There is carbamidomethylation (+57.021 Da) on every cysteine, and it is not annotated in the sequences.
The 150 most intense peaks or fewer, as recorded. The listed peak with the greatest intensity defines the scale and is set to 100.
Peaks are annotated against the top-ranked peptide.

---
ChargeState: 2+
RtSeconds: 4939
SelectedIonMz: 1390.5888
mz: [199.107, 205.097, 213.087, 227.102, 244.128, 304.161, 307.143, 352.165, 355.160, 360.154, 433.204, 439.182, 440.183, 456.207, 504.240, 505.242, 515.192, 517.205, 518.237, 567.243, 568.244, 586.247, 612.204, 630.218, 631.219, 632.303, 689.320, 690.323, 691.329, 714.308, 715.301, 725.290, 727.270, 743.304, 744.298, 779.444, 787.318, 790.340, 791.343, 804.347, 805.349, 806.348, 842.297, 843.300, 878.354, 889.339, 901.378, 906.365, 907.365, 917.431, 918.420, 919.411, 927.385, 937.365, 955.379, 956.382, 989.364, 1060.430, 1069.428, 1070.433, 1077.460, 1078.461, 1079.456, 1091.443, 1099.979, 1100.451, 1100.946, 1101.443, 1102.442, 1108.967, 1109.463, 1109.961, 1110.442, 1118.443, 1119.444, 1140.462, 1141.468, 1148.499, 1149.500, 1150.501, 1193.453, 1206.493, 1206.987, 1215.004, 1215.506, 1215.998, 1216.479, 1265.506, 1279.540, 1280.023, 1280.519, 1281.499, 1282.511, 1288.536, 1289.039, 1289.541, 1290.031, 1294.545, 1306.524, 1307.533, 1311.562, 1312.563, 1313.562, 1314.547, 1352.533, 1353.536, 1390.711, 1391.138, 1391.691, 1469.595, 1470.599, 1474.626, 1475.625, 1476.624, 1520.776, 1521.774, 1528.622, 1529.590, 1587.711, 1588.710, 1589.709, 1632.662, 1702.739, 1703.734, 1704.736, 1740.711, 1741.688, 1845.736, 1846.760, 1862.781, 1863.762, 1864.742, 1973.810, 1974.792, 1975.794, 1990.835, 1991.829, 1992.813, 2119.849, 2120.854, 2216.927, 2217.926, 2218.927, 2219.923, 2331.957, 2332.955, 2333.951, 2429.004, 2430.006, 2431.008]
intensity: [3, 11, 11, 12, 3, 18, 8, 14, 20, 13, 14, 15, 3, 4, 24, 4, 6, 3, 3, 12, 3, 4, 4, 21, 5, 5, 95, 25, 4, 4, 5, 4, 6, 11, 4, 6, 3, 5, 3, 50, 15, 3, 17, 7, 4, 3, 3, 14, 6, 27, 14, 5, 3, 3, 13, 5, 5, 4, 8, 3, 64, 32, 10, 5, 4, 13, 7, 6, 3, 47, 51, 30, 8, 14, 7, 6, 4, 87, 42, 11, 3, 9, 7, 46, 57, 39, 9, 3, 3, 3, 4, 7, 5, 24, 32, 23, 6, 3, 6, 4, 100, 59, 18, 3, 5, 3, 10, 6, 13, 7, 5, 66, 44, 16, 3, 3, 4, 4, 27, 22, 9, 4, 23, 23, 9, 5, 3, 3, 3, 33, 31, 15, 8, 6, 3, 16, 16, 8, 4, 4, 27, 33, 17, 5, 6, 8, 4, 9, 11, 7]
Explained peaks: 304.16 [y2 +ER] | 433.20 [y3 +E] | 504.24 [y4 +A] | 632.30 [y5 +Q] | 689.32 [y6 +G] | 804.35 [y7 +D] | 917.43 [y8 +I] | 1077.46 [y9 +C] | 1148.50 [y10 +A] | 1311.56 [y11 +Y] | 1474.63 [y12 +Y] | 1587.71 [y13 +L] | 1702.74 [y14 +D] | 1862.78 [y15 +C] | 1990.84 [y16 +Q] | 2119.85 [y17 +E] | 1060.43 [y17++] | 2216.93 [y18 +P] | 1108.97 [y18++] | 2331.96 [y19 +D] | 2429.00 [y20 +P] | 1215.00 [y20++] | 1288.54 [y21++ +F] | 205.10 [b2 +GF] | 352.17 [b3 +F] | 790.34 [b7] | 1193.45 [b10 +QCD] | 1469.60 [b12 +LY] | 1632.66 [b13 +Y] | 787.32 [y7-NH3] | 1294.55 [y11-NH3] | 1973.81 [y16-NH3] | 1100.45 [y18-NH3++] | 1206.49 [y20-NH3++] | 1279.54 [y21-H2O++] | 1280.02 [y21-NH3++] | 901.38 [b8-NH3] | 1845.74 [b15-H2O] | 199.11 [internal-PE-CO] | 213.09 [internal-PD] | 227.10 [internal-PE] | 355.16 [internal-PEQ] | 360.15 [internal-FPD] | 439.18 [internal-PDPE] | 515.19 [internal-PEQC] | 517.21 [internal-QCDL] | 567.24 [internal-PDPEQ] | 630.22 [internal-PEQCD] | 727.27 [internal-PDPEQC] | 743.30 [internal-PEQCDL] | 440.18 [internal-PDPE isotope] | 505.24 [y4 isotope] | 568.24 [internal-PDPEQ isotope] | 631.22 [internal-PEQCD isotope] | 690.32 [y6 isotope] | 691.33 [y6 2nd isotope] | 791.34 [b7 isotope] | 805.35 [y7 isotope] | 806.35 [y7 2nd isotope] | 1078.46 [y9 isotope] | 1079.46 [y9 2nd isotope] | 1100.95 [y18-NH3++ isotope] | 1101.44 [y18-NH3++ 2nd isotope] | 1109.46 [y18++ isotope] | 1109.96 [y18++ 2nd isotope] | 1149.50 [y10 isotope] | 1150.50 [y10 2nd isotope] | 1206.99 [y20-NH3++ isotope] | 1215.51 [y20++ isotope] | 1216.00 [y20++ 2nd isotope] | 1280.52 [y21-NH3++ isotope] | 1289.04 [y21++ isotope] | 1289.54 [y21++ 2nd isotope] | 1312.56 [y11 isotope] | 1313.56 [y11 2nd isotope] | 1470.60 [b12 isotope] | 1475.63 [y12 isotope] | 1476.62 [y12 2nd isotope] | 1588.71 [y13 isotope] | 1589.71 [y13 2nd isotope] | 1703.73 [y14 isotope] | 1704.74 [y14 2nd isotope] | 1991.83 [y16 isotope] | 2120.85 [y17 isotope] | 2217.93 [y18 isotope] | 2218.93 [y18 2nd isotope] | 2219.92 [y18 3rd isotope] | 2332.96 [y19 isotope] | 2333.95 [y19 2nd isotope] | 2430.01 [y20 isotope] | 2431.01 [y20 2nd isotope]
Possible sequences:
1) GFFPDPEQCDLYYACIDGQAEER	high, 99%
Modifications: only the fixed ones
Molecular formula: C121H170N30O42S2
Matched intensity: 83%
Bonds covered: 20 of 22
Taxon: Nasonia vitripennis
Precursor neutral mass: 2779.163 Da
Order not fixed by the main ion series: G1-F2, E22-R23

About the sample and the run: The sample is from Nasonia vitripennis. The peptides result from digestion with trypsin. The mass spectrometer used for acquisition was Q Exactive HF.